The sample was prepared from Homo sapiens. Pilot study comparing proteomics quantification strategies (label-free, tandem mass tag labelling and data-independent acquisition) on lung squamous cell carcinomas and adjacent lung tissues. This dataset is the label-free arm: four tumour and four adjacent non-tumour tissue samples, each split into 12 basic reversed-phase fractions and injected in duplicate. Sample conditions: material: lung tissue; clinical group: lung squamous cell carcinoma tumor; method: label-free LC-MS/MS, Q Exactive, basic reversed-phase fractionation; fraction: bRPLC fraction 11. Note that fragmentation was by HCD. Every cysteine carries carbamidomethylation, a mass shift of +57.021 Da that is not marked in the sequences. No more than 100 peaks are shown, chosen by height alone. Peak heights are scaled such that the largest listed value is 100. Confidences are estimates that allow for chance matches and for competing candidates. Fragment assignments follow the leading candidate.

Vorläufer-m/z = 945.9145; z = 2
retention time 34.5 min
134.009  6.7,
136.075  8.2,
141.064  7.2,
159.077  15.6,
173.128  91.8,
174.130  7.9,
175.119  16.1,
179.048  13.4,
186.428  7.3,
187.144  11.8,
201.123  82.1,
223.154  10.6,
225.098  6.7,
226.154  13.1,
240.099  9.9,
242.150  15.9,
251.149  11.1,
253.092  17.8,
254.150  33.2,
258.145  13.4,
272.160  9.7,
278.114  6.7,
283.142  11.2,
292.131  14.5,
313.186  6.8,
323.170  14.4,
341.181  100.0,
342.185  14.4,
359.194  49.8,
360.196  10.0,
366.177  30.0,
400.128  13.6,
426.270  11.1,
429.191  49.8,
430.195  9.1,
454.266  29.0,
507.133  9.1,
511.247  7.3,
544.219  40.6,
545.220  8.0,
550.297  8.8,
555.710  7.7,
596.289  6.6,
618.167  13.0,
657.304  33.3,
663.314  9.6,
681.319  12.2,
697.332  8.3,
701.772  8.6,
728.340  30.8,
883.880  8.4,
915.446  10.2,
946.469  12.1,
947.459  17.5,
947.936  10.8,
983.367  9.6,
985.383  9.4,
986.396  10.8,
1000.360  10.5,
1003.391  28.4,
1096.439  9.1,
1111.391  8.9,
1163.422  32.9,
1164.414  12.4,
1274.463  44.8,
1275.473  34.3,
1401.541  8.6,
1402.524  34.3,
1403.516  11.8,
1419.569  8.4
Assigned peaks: y1 +C = 179.048, y2 +L = 292.131, y3 +H = 429.191, y4 +D = 544.219, y5 +I = 657.304, y6 +A = 728.340, y8 +CD = 1003.391, y9 +C = 1163.422, y11 +QQ = 1419.569, b2 +SL = 201.123, b3 +G = 258.145, b4 +T = 359.194, y8-H2O = 985.383, y10-NH3 = 1274.463, y11-H2O = 1401.541, y11-NH3 = 1402.524, y11-NH3(2+) = 701.772, b4-H2O = 341.181, b5-H2O = 454.266, a2 = 173.128, int. GT-H2O = 141.064, int. GT = 159.077, int. HL-CO = 223.154, int. DH-CO = 225.098, int. IQ = 242.150, int. HL = 251.149, int. DH = 253.092, int. LGT-H2O = 254.150, int. LGT = 272.160, int. IDH = 366.177, int. CCDA = 507.133, a2 isotope = 174.130, b4-H2O isotope = 342.185, b4 isotope = 360.196, y3 isotope = 430.195, y4 isotope = 545.220, y10-NH3 isotope = 1275.473, y11-NH3 isotope = 1403.516
Putative IDs:
  SLGTIQQCCDAIDHLC (confidence 0.99)
Chemical formula: C75H123N23O28S3; Precursor mass error: +3.9 ppm; Matched intensity: 75%; Source protein: DNA-dependent protein kinase catalytic subunit (PRKDC, P78527); Position in protein: 1120-1135; Species: Homo sapiens; Neutral mass: 1889.814 Da; Stretches of unproven order: S1-L2, C9-D10